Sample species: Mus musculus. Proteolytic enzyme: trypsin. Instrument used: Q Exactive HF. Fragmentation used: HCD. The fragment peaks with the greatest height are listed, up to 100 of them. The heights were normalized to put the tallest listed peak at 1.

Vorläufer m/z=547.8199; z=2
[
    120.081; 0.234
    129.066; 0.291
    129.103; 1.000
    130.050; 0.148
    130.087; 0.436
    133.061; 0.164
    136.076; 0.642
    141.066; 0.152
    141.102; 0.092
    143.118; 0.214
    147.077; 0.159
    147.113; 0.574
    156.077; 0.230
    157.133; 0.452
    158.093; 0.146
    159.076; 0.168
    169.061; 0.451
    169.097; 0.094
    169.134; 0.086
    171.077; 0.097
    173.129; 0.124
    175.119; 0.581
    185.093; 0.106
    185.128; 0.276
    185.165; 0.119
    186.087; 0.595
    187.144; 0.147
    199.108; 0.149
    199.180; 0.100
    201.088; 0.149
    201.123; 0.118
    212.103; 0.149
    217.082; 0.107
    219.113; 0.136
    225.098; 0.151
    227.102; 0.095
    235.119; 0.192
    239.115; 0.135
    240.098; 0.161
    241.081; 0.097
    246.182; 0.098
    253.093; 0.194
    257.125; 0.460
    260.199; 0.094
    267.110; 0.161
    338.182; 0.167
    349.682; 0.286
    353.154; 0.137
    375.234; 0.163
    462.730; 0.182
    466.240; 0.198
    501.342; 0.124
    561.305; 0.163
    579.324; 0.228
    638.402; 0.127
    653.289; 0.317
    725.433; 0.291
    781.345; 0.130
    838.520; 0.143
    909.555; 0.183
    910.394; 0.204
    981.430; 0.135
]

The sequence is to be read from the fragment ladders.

Precursor m/z = 547.8199, charge = 2+, neutral mass = 1093.625 Da.

y ladder from the C-terminus, baseline water + proton = 19.018:
y1 147.113: +128.095 = K
y2 260.199: +113.086 = L/I
y4 501.342: +241.143 = perhaps L/I + Q (order unknown)
y5 638.402: +137.060 = H
y6 725.433: +87.031 = S
y7 838.520: +113.087 = L/I
y8 909.555: +71.035 = A
Beyond the last y ion, up to the whole peptide (MH+): 185.08 = perhaps A + N, or G + Q (order unknown)

b series (read from the N-terminus; start 1.007, a proton):
b2 186.087: +185.080 = perhaps A + N, or G + Q (order unknown)
b3 257.125: +71.038 = A

That gives [gap 185.080]ALSH[gap 241.143]LK; these steps do not settle the rest. L = Leu or Ile.

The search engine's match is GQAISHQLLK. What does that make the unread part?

185.080 = GQ (calculated 185.080)
241.143 = QL (calculated 241.143)
Calculated mass 1093.624 Da; observed 1093.625 Da.

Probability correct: 99%
Fragment ions: 129.103 (y1-H2O) | 130.087 (y1-NH3) | 147.113 (y1) | 158.093 (a2) | 169.061 (b2-NH3) | 186.087 (b2) | 239.115 (b3-H2O) | 240.098 (b3-NH3) | 257.125 (b3) | 260.199 (y2) | 338.182 (int. ISH) | 466.240 (int. ISHQ) | 501.342 (y4) | 638.402 (y5) | 725.433 (y6) | 838.520 (y7) | 909.555 (y8)